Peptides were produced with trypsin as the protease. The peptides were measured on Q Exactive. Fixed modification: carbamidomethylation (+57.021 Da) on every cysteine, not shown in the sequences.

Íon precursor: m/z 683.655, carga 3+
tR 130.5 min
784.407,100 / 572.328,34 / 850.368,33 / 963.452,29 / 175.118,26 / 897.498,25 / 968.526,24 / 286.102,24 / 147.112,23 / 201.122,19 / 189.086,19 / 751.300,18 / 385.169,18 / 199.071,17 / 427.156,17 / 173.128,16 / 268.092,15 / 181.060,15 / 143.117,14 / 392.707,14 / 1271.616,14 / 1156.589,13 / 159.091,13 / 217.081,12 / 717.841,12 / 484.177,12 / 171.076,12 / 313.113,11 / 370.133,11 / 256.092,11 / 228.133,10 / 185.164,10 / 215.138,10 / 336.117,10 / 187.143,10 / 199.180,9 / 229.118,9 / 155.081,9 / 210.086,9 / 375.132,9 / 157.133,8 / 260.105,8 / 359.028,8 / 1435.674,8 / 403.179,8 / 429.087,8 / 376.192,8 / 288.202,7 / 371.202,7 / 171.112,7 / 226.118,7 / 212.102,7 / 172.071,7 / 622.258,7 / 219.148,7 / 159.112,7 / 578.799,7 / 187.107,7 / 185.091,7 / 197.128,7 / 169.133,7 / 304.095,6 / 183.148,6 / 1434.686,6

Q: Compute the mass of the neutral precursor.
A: It comes to 2047.943 Da, via (m/z − 1.00728) × 3.

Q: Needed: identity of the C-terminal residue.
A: The residue is arginine (R).

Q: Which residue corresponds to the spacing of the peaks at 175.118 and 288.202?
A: Peak-to-peak difference 113.084; matches leucine or isoleucine (L/I), residue mass 113.084.

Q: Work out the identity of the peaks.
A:
y6: 784.407
y4: 572.328
y1: 175.118
y7: 897.498
y8: 968.526
a2: 189.086
b2-H2O: 199.071
b6-H2O: 427.156
int GI-CO: 143.117
y6^2+: 392.707
y11: 1271.616
y10: 1156.589
b2: 217.081
y12^2+: 717.841
b7-H2O: 484.177
b4-H2O: 313.113
b5-H2O: 370.133
b3-H2O: 256.092
int GGI: 228.133
int YDG: 336.117
int DGMA: 375.132
int GMA: 260.105
y2: 288.202
int GI: 171.112
int GGG: 172.071
y10^2+: 578.799
int DGM: 304.095
y12: 1434.686

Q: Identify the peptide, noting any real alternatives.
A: ESGGGGGIYDGMALPDHFLR
How sure: very strong

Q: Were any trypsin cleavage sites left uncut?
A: Missed cleavages: none.